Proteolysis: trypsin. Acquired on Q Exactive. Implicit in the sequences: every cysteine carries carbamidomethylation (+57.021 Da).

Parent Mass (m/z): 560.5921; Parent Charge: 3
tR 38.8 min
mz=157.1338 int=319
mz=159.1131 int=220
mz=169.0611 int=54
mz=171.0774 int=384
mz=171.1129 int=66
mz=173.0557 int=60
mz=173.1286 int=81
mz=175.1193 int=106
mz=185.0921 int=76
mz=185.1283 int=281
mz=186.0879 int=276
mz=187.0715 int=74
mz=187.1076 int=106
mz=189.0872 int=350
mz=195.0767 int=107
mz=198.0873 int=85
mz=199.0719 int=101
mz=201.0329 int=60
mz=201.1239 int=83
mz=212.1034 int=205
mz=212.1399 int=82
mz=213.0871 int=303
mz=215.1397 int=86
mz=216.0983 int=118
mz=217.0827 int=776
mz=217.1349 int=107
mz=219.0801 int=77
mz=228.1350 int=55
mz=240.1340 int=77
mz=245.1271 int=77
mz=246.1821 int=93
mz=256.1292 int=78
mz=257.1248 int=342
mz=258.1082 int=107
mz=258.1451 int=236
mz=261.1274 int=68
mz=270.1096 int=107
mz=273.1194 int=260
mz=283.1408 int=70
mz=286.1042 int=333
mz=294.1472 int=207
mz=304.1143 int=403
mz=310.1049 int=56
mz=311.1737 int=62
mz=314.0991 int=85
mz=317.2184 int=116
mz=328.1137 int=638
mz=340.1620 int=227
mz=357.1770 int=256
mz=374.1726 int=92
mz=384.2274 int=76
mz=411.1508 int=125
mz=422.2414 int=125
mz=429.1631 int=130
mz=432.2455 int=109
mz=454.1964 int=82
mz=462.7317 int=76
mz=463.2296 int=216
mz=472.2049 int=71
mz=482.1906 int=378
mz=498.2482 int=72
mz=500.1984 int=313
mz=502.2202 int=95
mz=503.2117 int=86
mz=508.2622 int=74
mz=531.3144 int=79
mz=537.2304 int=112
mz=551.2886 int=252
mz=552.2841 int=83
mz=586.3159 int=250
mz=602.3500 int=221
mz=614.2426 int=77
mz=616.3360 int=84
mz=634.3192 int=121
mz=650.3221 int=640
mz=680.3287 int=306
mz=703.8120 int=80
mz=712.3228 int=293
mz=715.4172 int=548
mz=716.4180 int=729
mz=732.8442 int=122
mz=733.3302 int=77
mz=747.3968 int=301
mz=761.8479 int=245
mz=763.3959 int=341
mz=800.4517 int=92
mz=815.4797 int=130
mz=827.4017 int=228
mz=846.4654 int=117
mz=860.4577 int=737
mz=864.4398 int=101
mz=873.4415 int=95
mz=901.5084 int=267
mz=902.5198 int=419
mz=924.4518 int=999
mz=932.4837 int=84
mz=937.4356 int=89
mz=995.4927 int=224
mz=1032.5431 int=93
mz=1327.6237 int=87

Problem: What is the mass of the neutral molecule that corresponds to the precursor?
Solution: 1678.754 Da, which is the difference m/z − 1.00728 multiplied by 3.

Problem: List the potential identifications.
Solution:
1. AANPDDTAPFEEM[+15.9949]KK - secure, 98%

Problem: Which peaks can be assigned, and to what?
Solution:
257.1248	b3
422.2414	y3
462.7317	y7++
498.2482	y8++
551.2886	y4
616.3360	y5-CH4SO
680.3287	y5
703.8120	y12-NH3++
712.3228	y12++
763.3959	y6-CH4SO
827.4017	y6
860.4577	y7-CH4SO
924.4518	y7
995.4927	y8
1032.5431	y9-CH4SO

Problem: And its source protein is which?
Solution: phosphoenolpyruvate carboxylase (PEPC1, W8VKT0, Thalassiosira pseudonana), residues 32 to 46; the same sequence is also encoded elsewhere (other genes: 1).

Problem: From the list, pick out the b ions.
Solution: b3.

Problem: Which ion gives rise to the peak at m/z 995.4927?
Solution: For m/z 995.4927, the assignment is y8: the last 8 residues (APFEEMKK), charge 1+.

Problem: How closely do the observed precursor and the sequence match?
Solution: Calculated m/z: 560.5909; error: +2.2 ppm.